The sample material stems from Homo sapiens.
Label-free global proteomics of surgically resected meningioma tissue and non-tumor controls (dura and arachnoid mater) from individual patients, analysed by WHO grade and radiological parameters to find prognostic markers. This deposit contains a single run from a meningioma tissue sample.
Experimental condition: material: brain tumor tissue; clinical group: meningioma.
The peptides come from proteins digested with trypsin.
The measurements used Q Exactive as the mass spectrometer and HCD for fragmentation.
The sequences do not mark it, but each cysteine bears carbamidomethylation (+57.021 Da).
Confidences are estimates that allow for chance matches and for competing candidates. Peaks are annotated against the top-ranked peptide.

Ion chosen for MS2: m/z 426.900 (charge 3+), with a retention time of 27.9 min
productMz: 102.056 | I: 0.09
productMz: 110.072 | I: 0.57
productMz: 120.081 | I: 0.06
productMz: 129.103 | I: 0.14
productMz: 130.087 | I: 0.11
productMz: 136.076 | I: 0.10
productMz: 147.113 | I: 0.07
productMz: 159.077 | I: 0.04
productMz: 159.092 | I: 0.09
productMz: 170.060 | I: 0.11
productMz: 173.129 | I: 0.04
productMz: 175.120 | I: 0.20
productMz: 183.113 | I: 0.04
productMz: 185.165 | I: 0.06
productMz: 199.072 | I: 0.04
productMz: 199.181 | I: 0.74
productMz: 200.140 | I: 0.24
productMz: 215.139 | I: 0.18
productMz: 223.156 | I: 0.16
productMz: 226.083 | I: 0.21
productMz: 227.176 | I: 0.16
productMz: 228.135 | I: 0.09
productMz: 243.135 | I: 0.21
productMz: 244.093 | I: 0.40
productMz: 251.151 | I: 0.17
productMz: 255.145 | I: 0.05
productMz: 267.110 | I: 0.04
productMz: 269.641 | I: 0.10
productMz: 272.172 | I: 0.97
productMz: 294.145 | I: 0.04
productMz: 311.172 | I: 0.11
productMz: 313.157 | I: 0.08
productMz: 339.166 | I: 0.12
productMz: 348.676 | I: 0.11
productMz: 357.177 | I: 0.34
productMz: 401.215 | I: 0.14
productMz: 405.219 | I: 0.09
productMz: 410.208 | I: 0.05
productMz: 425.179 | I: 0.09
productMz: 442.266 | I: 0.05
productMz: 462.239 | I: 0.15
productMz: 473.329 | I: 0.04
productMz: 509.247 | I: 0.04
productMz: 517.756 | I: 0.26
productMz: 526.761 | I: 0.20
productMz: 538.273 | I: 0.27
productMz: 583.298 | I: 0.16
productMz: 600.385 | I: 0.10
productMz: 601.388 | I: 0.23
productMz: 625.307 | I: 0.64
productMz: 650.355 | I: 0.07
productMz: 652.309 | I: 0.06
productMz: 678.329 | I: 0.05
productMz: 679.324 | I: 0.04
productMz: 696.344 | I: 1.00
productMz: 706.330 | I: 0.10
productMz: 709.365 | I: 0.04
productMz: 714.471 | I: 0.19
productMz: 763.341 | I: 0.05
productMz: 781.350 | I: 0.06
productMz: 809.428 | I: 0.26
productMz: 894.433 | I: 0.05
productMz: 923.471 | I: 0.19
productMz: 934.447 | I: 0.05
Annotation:
102.056 → immonium E
110.072 → immonium H
159.077 → int(AS)
175.120 → y1+
199.181 → a2+
200.140 → int(NI-CO)
215.139 → int(LE-CO)
226.083 → int(EN-H2O)
227.176 → b2+
228.135 → int(NI)
243.135 → int(LE)
244.093 → int(EN)
255.145 → y2-NH3+
267.110 → int(HE)
269.641 → y4++
272.172 → y2+
313.157 → y5++
339.166 → int(LEN-H2O)
348.676 → y6++
357.177 → int(LEN)
401.215 → y3+
405.219 → y7++
425.179 → int(ASHE)
462.239 → y8++
517.756 → y9-H2O++
526.761 → y9++
538.273 → y4+
583.298 → y10++
625.307 → y5+
678.329 → y6-H2O+
679.324 → y6-NH3+
696.344 → y6+
809.428 → y7+
923.471 → y8+
Rank 1: ILENIASHEPR
Match confidence: 99%
Other candidates: none close
Modified residues: none; Formula: C55H91N17O18; Share of listed intensity explained: 77%; Bond coverage: 10 of 10; Species: Homo sapiens